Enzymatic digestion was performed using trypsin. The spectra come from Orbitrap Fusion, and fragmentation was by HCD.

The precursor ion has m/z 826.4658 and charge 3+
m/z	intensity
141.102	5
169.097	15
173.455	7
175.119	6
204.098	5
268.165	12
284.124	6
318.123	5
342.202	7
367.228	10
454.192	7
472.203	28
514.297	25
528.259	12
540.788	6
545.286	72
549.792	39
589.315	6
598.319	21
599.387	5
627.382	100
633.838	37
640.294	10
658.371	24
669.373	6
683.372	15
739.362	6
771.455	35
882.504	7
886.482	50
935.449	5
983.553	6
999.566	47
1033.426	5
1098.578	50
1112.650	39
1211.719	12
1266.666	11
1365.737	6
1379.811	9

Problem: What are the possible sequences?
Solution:
* [TMT6plex]-HFIPGTTDPAVILDLLPLC[Carbamidomethyl]R | 0.99

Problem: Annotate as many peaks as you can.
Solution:
175.119: y1
545.286: y4
658.371: y5
771.455: y6
886.482: y7
999.566: y8
1112.650: y9
1211.719: y10
1379.811: y12
367.228: b1
514.297: b2
627.382: b3
882.504: b6
983.553: b7
1098.578: b8
549.792: b8^2+
598.319: b9^2+
1266.666: b10
633.838: b10^2+
1365.737: b11
683.372: b11^2+
318.123: y2-NH3
528.259: y4-NH3
540.788: b8-H2O^2+
589.315: b9-H2O^2+
599.387: a3
141.102: internal-PA-CO
169.097: internal-PA
268.165: internal-IPG
284.124: internal-DPA
342.202: internal-ILD
472.203: internal-PGTTD

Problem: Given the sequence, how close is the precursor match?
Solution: The error is +1.6 ppm, given a calculated m/z of 826.4644.